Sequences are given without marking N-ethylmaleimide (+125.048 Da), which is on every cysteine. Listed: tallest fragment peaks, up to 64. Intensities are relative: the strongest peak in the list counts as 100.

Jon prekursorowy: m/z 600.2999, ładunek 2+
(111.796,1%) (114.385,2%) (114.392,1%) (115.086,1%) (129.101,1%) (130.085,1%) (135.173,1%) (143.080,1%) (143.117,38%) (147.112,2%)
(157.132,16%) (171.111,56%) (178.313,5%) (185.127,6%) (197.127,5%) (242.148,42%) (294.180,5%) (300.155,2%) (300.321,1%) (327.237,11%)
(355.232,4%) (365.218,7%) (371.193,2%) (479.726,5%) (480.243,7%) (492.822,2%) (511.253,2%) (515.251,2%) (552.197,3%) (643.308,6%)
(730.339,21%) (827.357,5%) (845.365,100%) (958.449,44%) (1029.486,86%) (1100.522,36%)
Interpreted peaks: 147.11 (y1 +K), 294.18 (y2 +F), 365.22 (y3 +A), 480.24 (y4 +D), 643.31 (y5 +Y), 730.34 (y6 +S), 845.37 (y7 +D), 958.45 (y8 +I), 479.73 (y8²⁺), 1029.49 (y9 +A), 515.25 (y9²⁺), 1100.52 (y10 +A), 171.11 (b2 +VA), 242.15 (b3 +A), 355.23 (b4 +I), 129.10 (y1-H2O), 130.09 (y1-NH3), 827.36 (y7-H2O), 143.12 (a2), 327.24 (a4), 115.09 (int AA-CO), 143.08 (int AA), 157.13 (int AI-CO), 185.13 (int AI), 300.16 (int AID), 371.19 (int AAID)
Peptide call: VAAIDSYDAFK
ID confidence: near certain, 99%
Modified residues: none
Matched intensity: 96%
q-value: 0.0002
Protein: Thioredoxin (FGENESH: predicted gene_1.491, A0A0K3C808)
Position in protein: 2-12
Taxon: Rhodotorula toruloides

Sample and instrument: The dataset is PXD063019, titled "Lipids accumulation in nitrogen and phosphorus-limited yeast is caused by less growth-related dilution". The study covers Yarrowia lipolytica and Rhodotorula toruloides. Sample conditions: strain: IFO0880; material: cells; method: label-free data-dependent acquisition, Orbitrap Fusion Lumos. Digestion enzyme: trypsin. Fragmentation | HCD.